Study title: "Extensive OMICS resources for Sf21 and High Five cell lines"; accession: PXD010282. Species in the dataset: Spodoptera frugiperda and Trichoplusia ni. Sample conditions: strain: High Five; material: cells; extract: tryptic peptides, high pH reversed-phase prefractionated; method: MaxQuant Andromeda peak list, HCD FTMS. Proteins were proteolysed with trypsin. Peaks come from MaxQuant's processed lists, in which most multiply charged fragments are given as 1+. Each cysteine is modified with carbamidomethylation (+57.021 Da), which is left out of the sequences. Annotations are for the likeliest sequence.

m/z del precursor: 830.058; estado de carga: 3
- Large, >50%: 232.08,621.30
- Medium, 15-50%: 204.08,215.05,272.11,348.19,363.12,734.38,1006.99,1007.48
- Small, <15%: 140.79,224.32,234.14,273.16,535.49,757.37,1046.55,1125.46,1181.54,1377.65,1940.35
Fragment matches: 234.14: y2 | 348.19: y3 | 621.30: y5 | 734.38: y6 | 1046.55: y9 | 757.37: y13++ | 1006.99: y18++ | 232.08: b2 | 363.12: b3 | 204.08: a2
Proposed peptide: ACMLAVEEAHQSDVNVISWNSK
P(correct): 90%
Modifications: only the fixed ones
Molecular formula: C105H166N30O36S2
Calculated mass: 2487.1522 Da
Explained intensity: 71%
Bonds covered: 9 of 21
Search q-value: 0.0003
Protein: Glutamate-rich WD repeat-containing protein 1 (LOC113496862, A0A7E5VUM2)
Residues: 302-323
Observed mass: 2487.152 Da